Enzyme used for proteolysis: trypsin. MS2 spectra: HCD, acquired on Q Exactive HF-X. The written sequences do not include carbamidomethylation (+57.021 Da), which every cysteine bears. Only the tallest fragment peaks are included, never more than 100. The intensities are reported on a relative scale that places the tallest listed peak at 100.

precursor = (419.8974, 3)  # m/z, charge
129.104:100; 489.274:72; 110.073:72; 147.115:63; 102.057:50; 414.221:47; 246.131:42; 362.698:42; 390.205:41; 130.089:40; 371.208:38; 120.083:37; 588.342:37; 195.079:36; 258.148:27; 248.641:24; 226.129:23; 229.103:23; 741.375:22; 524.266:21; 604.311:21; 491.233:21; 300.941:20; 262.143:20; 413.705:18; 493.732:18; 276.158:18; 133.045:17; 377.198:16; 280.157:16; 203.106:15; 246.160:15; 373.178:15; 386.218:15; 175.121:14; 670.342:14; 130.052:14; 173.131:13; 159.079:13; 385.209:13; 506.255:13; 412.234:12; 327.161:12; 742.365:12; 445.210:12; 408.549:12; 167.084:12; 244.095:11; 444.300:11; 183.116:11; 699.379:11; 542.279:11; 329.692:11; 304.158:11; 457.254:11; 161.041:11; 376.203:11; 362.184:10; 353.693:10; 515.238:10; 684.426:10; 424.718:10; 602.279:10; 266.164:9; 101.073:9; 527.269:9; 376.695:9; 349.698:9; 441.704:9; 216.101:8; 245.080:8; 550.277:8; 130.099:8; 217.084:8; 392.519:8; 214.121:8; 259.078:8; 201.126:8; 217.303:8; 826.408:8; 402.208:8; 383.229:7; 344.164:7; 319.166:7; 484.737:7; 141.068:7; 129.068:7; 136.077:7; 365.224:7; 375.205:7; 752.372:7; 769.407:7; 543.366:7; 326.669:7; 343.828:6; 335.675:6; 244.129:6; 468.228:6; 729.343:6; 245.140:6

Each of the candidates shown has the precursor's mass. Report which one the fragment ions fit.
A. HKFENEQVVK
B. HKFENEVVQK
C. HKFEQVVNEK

HKFEQVVNEK, labeled C. Per candidate, the matched b and y ions number 4 for A, 3 for B and 12 for C.

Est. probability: 0.99
Marked peaks: 147.115 [y1] | 276.158 [y2] | 390.205 [y3] | 489.274 [y4] | 245.140 [y4++] | 588.342 [y5] | 266.164 [b2] | 542.279 [b4] | 670.342 [b5] | 335.675 [b5++] | 769.407 [b6] | 385.209 [b6++] | 129.104 [y1-H2O] | 130.089 [y1-NH3] | 258.148 [y2-H2O] | 373.178 [y3-NH3] | 699.379 [y6-NH3] | 349.698 [y6-H2O++] | 524.266 [b4-H2O] | 326.669 [b5-H2O++] | 327.161 [b5-NH3++] | 752.372 [b6-NH3] | 376.203 [b6-H2O++] | 376.695 [b6-NH3++] | 414.221 [p-NH3+++] | 101.073 [Imm-Q] | 102.057 [Imm-E] | 110.073 [Imm-H] | 120.083 [Imm-F]